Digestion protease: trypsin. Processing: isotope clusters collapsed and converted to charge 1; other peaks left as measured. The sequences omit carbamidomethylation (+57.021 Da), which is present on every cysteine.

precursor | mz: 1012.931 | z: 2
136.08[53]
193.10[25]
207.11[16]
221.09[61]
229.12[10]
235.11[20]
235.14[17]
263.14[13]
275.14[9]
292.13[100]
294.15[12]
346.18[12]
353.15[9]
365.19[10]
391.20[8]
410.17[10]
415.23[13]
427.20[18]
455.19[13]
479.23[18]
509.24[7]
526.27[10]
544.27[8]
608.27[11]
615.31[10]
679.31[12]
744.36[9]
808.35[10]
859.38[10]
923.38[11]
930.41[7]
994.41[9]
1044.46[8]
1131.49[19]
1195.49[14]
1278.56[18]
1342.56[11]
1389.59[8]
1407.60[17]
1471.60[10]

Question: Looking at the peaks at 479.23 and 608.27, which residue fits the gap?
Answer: The separation is 129.04, consistent with glutamate (E) at residue mass 129.04.

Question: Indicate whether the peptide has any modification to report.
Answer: Yes, this peptide has oxidation on M17.

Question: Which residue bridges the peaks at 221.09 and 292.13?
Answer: Gap of 71.04 observed, consistent with residue mass 71.04 for alanine (A).

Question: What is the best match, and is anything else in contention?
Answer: GYAYVEFSNADEAENAM[Oxidation]K [secure, 99%]

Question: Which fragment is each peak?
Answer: 136.08 [immonium Y], 193.10 [a2], 207.11 [internal YA-CO], 221.09 [b2], 229.12 [internal VE], 235.11 [internal YA], 235.14 [internal YV-CO], 263.14 [internal YV], 292.13 [b3], 294.15 [y2], 365.19 [y3], 415.23 [y4-CH4SO], 427.20 [a4], 455.19 [b4], 479.23 [y4], 544.27 [y5-CH4SO], 608.27 [y5], 615.31 [y6-CH4SO], 679.31 [y6], 744.36 [y7-CH4SO], 808.35 [y7], 859.38 [y8-CH4SO], 923.38 [y8], 930.41 [y9-CH4SO], 994.41 [y9], 1044.46 [y10-CH4SO], 1131.49 [y11-CH4SO], 1195.49 [y11], 1278.56 [y12-CH4SO], 1342.56 [y12], 1407.60 [y13-CH4SO], 1471.60 [y13]

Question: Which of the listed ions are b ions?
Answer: b2, b3 and b4.